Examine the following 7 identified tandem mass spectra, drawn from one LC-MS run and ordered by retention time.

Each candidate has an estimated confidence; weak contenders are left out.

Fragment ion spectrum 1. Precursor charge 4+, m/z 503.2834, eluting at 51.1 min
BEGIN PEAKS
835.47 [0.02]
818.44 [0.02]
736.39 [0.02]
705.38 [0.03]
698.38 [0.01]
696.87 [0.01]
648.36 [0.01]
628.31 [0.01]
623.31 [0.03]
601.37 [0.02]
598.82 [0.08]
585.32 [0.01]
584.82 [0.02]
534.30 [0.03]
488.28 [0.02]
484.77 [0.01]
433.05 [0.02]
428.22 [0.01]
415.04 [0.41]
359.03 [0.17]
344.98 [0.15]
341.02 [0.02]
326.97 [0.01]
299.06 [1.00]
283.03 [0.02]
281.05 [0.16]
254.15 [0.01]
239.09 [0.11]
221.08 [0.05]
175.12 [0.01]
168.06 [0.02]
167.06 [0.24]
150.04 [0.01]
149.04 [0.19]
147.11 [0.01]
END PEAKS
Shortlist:
* IRENDARLVEVNLNNIK (fairly high)
Backbone bonds with an ion: 9 of 16
Annotation:
BEGIN PEAKS
835.47 [0.02] none
818.44 [0.02] none
736.39 [0.02] none
705.38 [0.03] b12 2+
698.38 [0.01] y6-NH3
696.87 [0.01] none
648.36 [0.01] b11 2+
628.31 [0.01] b5
623.31 [0.03] none
601.37 [0.02] y5
598.82 [0.08] b10 2+
585.32 [0.01] none
584.82 [0.02] none
534.30 [0.03] b9 2+
488.28 [0.02] y4
484.77 [0.01] b8 2+
433.05 [0.02] none
428.22 [0.01] b7 2+
415.04 [0.41] none
359.03 [0.17] none
344.98 [0.15] none
341.02 [0.02] none
326.97 [0.01] none
299.06 [1.00] none
283.03 [0.02] none
281.05 [0.16] none
254.15 [0.01] none
239.09 [0.11] none
221.08 [0.05] none
175.12 [0.01] none
168.06 [0.02] none
167.06 [0.24] none
150.04 [0.01] none
149.04 [0.19] none
147.11 [0.01] y1
END PEAKS

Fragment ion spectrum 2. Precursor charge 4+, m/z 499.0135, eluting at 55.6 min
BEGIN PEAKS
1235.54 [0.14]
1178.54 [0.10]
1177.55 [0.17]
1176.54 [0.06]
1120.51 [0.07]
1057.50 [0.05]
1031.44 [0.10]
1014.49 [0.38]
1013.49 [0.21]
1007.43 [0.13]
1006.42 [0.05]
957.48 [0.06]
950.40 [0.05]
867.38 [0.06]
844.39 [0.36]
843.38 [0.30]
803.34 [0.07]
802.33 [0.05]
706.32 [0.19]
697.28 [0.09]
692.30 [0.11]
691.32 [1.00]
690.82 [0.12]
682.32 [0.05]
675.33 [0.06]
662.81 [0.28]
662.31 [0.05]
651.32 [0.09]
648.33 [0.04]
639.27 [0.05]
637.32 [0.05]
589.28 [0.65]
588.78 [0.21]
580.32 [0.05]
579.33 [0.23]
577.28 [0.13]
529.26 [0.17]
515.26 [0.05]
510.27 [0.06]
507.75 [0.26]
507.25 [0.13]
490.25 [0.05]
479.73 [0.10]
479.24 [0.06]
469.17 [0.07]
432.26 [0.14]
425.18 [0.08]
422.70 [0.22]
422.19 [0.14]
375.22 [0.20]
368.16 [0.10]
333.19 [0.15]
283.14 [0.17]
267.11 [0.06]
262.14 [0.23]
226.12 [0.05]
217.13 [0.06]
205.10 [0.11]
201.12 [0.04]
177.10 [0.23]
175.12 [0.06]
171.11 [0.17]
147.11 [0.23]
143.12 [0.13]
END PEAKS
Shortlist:
* KNPREEGM(ox)VPFIFVGTR (fairly high)
Backbone bonds with an ion: 7 of 16
Annotation:
BEGIN PEAKS
1235.54 [0.14] none
1178.54 [0.10] none
1177.55 [0.17] none
1176.54 [0.06] none
1120.51 [0.07] none
1057.50 [0.05] none
1031.44 [0.10] none
1014.49 [0.38] none
1013.49 [0.21] none
1007.43 [0.13] none
1006.42 [0.05] none
957.48 [0.06] none
950.40 [0.05] none
867.38 [0.06] none
844.39 [0.36] none
843.38 [0.30] none
803.34 [0.07] none
802.33 [0.05] none
706.32 [0.19] none
697.28 [0.09] none
692.30 [0.11] none
691.32 [1.00] none
690.82 [0.12] none
682.32 [0.05] none
675.33 [0.06] none
662.81 [0.28] none
662.31 [0.05] none
651.32 [0.09] b11 2+
648.33 [0.04] none
639.27 [0.05] none
637.32 [0.05] none
589.28 [0.65] none
588.78 [0.21] none
580.32 [0.05] none
579.33 [0.23] y5
577.28 [0.13] none
529.26 [0.17] b9 2+
515.26 [0.05] none
510.27 [0.06] none
507.75 [0.26] none
507.25 [0.13] none
490.25 [0.05] none
479.73 [0.10] b8 2+
479.24 [0.06] none
469.17 [0.07] none
432.26 [0.14] y4
425.18 [0.08] none
422.70 [0.22] none
422.19 [0.14] none
375.22 [0.20] none
368.16 [0.10] none
333.19 [0.15] y3
283.14 [0.17] none
267.11 [0.06] none
262.14 [0.23] none
226.12 [0.05] b2-NH3
217.13 [0.06] none
205.10 [0.11] none
201.12 [0.04] none
177.10 [0.23] none
175.12 [0.06] y1
171.11 [0.17] none
147.11 [0.23] none
143.12 [0.13] none
END PEAKS
Probably mixed in: LGFYGLHESDLDK [z=3] - y1 147.11, b2 171.11, y2 262.14, y3 375.22, y5 577.28, y6 706.32, y7 843.38, y9 1013.49

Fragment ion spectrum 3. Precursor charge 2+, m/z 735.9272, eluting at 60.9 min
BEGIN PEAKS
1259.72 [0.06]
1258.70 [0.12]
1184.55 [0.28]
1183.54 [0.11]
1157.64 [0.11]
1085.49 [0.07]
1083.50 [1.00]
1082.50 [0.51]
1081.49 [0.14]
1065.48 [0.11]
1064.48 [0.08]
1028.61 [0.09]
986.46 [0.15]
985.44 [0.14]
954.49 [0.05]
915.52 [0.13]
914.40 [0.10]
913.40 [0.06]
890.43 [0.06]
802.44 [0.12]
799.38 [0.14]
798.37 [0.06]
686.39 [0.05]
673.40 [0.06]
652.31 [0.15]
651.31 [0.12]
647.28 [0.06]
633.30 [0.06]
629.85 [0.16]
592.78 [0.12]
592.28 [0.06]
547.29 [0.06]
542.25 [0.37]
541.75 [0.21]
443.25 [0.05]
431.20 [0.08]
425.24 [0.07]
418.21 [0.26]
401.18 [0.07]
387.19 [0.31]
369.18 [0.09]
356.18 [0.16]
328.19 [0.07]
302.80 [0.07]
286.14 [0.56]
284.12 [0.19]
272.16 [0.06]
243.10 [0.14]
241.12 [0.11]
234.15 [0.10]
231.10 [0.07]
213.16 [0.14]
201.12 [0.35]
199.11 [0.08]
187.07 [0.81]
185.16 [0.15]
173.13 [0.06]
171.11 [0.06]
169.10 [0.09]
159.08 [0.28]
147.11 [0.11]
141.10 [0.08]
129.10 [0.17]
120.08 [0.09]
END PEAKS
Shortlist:
* VLTELLEQERLK (fairly high)
Backbone bonds with an ion: 8 of 11
Annotation:
BEGIN PEAKS
1259.72 [0.06] none
1258.70 [0.12] y10
1184.55 [0.28] none
1183.54 [0.11] none
1157.64 [0.11] y9
1085.49 [0.07] none
1083.50 [1.00] none
1082.50 [0.51] none
1081.49 [0.14] none
1065.48 [0.11] none
1064.48 [0.08] none
1028.61 [0.09] y8
986.46 [0.15] none
985.44 [0.14] none
954.49 [0.05] none
915.52 [0.13] y7
914.40 [0.10] none
913.40 [0.06] none
890.43 [0.06] none
802.44 [0.12] y6
799.38 [0.14] none
798.37 [0.06] none
686.39 [0.05] y11 2+
673.40 [0.06] y5
652.31 [0.15] none
651.31 [0.12] none
647.28 [0.06] none
633.30 [0.06] none
629.85 [0.16] y10 2+
592.78 [0.12] none
592.28 [0.06] none
547.29 [0.06] none
542.25 [0.37] none
541.75 [0.21] none
443.25 [0.05] b4
431.20 [0.08] none
425.24 [0.07] b4-H2O
418.21 [0.26] none
401.18 [0.07] none
387.19 [0.31] none
369.18 [0.09] none
356.18 [0.16] none
328.19 [0.07] none
302.80 [0.07] none
286.14 [0.56] none
284.12 [0.19] none
272.16 [0.06] none
243.10 [0.14] none
241.12 [0.11] none
234.15 [0.10] none
231.10 [0.07] none
213.16 [0.14] b2
201.12 [0.35] none
199.11 [0.08] none
187.07 [0.81] none
185.16 [0.15] a2
173.13 [0.06] none
171.11 [0.06] none
169.10 [0.09] none
159.08 [0.28] none
147.11 [0.11] y1
141.10 [0.08] none
129.10 [0.17] y1-H2O
120.08 [0.09] none
END PEAKS

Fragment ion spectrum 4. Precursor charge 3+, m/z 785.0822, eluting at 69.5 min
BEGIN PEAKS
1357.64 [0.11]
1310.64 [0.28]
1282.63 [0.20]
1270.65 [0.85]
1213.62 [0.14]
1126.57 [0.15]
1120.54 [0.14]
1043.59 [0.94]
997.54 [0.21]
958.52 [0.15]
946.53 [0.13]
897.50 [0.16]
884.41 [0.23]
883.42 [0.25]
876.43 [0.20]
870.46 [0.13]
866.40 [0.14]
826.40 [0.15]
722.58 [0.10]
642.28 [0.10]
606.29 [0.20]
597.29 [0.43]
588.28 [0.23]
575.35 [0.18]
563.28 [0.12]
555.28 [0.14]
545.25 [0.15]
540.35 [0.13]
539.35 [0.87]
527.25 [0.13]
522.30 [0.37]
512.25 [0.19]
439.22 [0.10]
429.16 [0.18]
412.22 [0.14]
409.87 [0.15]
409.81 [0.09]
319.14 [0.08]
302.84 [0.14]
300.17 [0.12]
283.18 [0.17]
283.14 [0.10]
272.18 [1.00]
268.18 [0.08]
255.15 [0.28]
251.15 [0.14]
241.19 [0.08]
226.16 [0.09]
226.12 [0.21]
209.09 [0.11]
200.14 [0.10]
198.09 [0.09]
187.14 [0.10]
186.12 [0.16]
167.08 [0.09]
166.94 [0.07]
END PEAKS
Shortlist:
* (ac)-SEPHRVQFTSVPGSLNPAFLK (fairly high)
Backbone bonds with an ion: 6 of 20
Annotation:
BEGIN PEAKS
1357.64 [0.11] none
1310.64 [0.28] b11
1282.63 [0.20] none
1270.65 [0.85] none
1213.62 [0.14] none
1126.57 [0.15] none
1120.54 [0.14] none
1043.59 [0.94] y10
997.54 [0.21] none
958.52 [0.15] none
946.53 [0.13] y9
897.50 [0.16] none
884.41 [0.23] none
883.42 [0.25] none
876.43 [0.20] b7
870.46 [0.13] none
866.40 [0.14] none
826.40 [0.15] none
722.58 [0.10] none
642.28 [0.10] none
606.29 [0.20] b10 2+
597.29 [0.43] b10-H2O 2+
588.28 [0.23] none
575.35 [0.18] y5
563.28 [0.12] none
555.28 [0.14] none
545.25 [0.15] none
540.35 [0.13] none
539.35 [0.87] none
527.25 [0.13] none
522.30 [0.37] y10 2+
512.25 [0.19] b8 2+
439.22 [0.10] none
429.16 [0.18] none
412.22 [0.14] SLNP internal
409.87 [0.15] none
409.81 [0.09] none
319.14 [0.08] none
302.84 [0.14] none
300.17 [0.12] none
283.18 [0.17] none
283.14 [0.10] none
272.18 [1.00] none
268.18 [0.08] none
255.15 [0.28] none
251.15 [0.14] none
241.19 [0.08] none
226.16 [0.09] none
226.12 [0.21] none
209.09 [0.11] none
200.14 [0.10] none
198.09 [0.09] none
187.14 [0.10] none
186.12 [0.16] none
167.08 [0.09] none
166.94 [0.07] none
END PEAKS

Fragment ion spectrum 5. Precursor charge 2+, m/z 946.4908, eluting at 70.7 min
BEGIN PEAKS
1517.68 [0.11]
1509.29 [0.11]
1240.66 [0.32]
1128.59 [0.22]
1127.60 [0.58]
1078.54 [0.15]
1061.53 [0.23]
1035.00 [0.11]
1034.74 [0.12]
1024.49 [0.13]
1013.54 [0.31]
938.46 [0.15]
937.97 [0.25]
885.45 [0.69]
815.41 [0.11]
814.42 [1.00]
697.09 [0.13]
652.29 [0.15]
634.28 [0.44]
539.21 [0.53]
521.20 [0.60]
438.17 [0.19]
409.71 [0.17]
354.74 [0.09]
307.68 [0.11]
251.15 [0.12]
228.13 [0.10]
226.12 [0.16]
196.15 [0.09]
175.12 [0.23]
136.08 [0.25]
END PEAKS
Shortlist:
* (pyro)-QYYTLLNKAPEYLHR (high)
Backbone bonds with an ion: 8 of 14
Annotation:
BEGIN PEAKS
1517.68 [0.11] none
1509.29 [0.11] none
1240.66 [0.32] y10
1128.59 [0.22] none
1127.60 [0.58] y9
1078.54 [0.15] b9
1061.53 [0.23] b9-NH3
1035.00 [0.11] none
1034.74 [0.12] none
1024.49 [0.13] none
1013.54 [0.31] y8
938.46 [0.15] none
937.97 [0.25] precursor-NH3 2+
885.45 [0.69] y7
815.41 [0.11] none
814.42 [1.00] y6
697.09 [0.13] none
652.29 [0.15] b5
634.28 [0.44] b5-H2O
539.21 [0.53] b4
521.20 [0.60] b4-H2O
438.17 [0.19] b3
409.71 [0.17] none
354.74 [0.09] none
307.68 [0.11] none
251.15 [0.12] LH internal
228.13 [0.10] LN internal
226.12 [0.16] none
196.15 [0.09] none
175.12 [0.23] y1
136.08 [0.25] imm(Y)
END PEAKS

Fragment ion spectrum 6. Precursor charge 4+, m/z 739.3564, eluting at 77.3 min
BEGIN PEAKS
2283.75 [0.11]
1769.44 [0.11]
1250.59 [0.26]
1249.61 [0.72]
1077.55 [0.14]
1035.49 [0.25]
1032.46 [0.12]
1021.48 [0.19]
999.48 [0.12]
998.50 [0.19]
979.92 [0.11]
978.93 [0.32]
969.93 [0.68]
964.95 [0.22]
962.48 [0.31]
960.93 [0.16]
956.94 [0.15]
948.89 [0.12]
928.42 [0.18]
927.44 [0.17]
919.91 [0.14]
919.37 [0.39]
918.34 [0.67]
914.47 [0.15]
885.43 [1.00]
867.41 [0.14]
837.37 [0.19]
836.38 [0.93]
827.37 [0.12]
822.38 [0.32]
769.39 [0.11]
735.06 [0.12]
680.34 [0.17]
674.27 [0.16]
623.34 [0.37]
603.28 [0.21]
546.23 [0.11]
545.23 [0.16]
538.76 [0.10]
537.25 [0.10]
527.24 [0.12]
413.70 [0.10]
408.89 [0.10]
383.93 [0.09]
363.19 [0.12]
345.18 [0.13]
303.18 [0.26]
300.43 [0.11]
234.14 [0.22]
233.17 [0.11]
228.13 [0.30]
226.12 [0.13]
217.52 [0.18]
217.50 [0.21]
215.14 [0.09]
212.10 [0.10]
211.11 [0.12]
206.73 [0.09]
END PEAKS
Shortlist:
* GRSEDEEDLGTARPSAPSTLFDFLESK (fairly high)
Backbone bonds with an ion: 11 of 26
Annotation:
BEGIN PEAKS
2283.75 [0.11] none
1769.44 [0.11] none
1250.59 [0.26] none
1249.61 [0.72] none
1077.55 [0.14] none
1035.49 [0.25] b20 2+
1032.46 [0.12] none
1021.48 [0.19] none
999.48 [0.12] none
998.50 [0.19] y8
979.92 [0.11] none
978.93 [0.32] b19 2+
969.93 [0.68] b19-H2O 2+
964.95 [0.22] none
962.48 [0.31] y18 2+
960.93 [0.16] none
956.94 [0.15] none
948.89 [0.12] none
928.42 [0.18] b18 2+
927.44 [0.17] none
919.91 [0.14] b18-NH3 2+
919.37 [0.39] none
918.34 [0.67] b8
914.47 [0.15] none
885.43 [1.00] y7
867.41 [0.14] y7-H2O
837.37 [0.19] none
836.38 [0.93] b16 2+
827.37 [0.12] b16-H2O 2+
822.38 [0.32] none
769.39 [0.11] none
735.06 [0.12] none
680.34 [0.17] none
674.27 [0.16] b6
623.34 [0.37] y5
603.28 [0.21] none
546.23 [0.11] none
545.23 [0.16] b5
538.76 [0.10] none
537.25 [0.10] none
527.24 [0.12] none
413.70 [0.10] none
408.89 [0.10] none
383.93 [0.09] none
363.19 [0.12] y3
345.18 [0.13] y3-H2O
303.18 [0.26] none
300.43 [0.11] none
234.14 [0.22] y2
233.17 [0.11] none
228.13 [0.30] none
226.12 [0.13] none
217.52 [0.18] none
217.50 [0.21] none
215.14 [0.09] TL internal
212.10 [0.10] none
211.11 [0.12] none
206.73 [0.09] none
END PEAKS

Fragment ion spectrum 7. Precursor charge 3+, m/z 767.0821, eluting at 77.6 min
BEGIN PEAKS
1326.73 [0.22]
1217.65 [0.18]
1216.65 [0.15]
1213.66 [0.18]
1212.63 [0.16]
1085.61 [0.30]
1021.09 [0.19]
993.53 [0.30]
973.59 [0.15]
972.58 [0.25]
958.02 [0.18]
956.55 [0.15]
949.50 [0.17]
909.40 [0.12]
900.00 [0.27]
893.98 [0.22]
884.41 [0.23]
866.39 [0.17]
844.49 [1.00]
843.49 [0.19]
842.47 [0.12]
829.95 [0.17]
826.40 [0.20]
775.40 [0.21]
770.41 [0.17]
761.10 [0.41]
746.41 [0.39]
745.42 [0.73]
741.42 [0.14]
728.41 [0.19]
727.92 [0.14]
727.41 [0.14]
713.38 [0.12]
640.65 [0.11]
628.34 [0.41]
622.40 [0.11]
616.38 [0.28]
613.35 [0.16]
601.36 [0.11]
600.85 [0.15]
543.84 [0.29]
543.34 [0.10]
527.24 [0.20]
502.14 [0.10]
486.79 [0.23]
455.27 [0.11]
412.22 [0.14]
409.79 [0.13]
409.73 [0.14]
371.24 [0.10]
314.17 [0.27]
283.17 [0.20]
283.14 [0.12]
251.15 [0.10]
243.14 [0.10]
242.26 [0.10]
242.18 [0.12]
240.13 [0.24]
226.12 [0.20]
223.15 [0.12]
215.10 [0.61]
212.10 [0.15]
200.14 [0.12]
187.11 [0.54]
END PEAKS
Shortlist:
* DVVAQQESILALEKFPTPASR (fairly high)
Backbone bonds with an ion: 8 of 20
Annotation:
BEGIN PEAKS
1326.73 [0.22] none
1217.65 [0.18] y11 iso1
1216.65 [0.15] y11
1213.66 [0.18] none
1212.63 [0.16] none
1085.61 [0.30] none
1021.09 [0.19] none
993.53 [0.30] y18 2+
973.59 [0.15] none
972.58 [0.25] none
958.02 [0.18] y17 2+
956.55 [0.15] none
949.50 [0.17] y17-NH3 2+
909.40 [0.12] none
900.00 [0.27] none
893.98 [0.22] y16 2+
884.41 [0.23] none
866.39 [0.17] none
844.49 [1.00] none
843.49 [0.19] none
842.47 [0.12] none
829.95 [0.17] y15 2+
826.40 [0.20] none
775.40 [0.21] y7
770.41 [0.17] none
761.10 [0.41] none
746.41 [0.39] none
745.42 [0.73] none
741.42 [0.14] none
728.41 [0.19] none
727.92 [0.14] none
727.41 [0.14] none
713.38 [0.12] none
640.65 [0.11] none
628.34 [0.41] y6
622.40 [0.11] none
616.38 [0.28] none
613.35 [0.16] none
601.36 [0.11] none
600.85 [0.15] none
543.84 [0.29] none
543.34 [0.10] none
527.24 [0.20] none
502.14 [0.10] none
486.79 [0.23] none
455.27 [0.11] none
412.22 [0.14] none
409.79 [0.13] none
409.73 [0.14] none
371.24 [0.10] none
314.17 [0.27] b3
283.17 [0.20] none
283.14 [0.12] none
251.15 [0.10] none
243.14 [0.10] none
242.26 [0.10] none
242.18 [0.12] none
240.13 [0.24] none
226.12 [0.20] none
223.15 [0.12] none
215.10 [0.61] b2
212.10 [0.15] none
200.14 [0.12] none
187.11 [0.54] a2
END PEAKS

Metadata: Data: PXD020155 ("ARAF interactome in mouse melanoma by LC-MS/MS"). Species sampled: Mus musculus. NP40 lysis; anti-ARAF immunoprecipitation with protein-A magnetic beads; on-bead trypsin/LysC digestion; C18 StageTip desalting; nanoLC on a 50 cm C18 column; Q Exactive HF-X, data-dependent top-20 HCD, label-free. Sample details: strain: NRAS-mutated mouse melanoma cells; material: cultured melanoma cells; medium: HAM F-12 with 10% fetal bovine serum; extract: anti-ARAF immunoprecipitation, on-bead tryptic digest. Enzyme: trypsin. MS/MS on Q Exactive HF-X, fragmentation by HCD.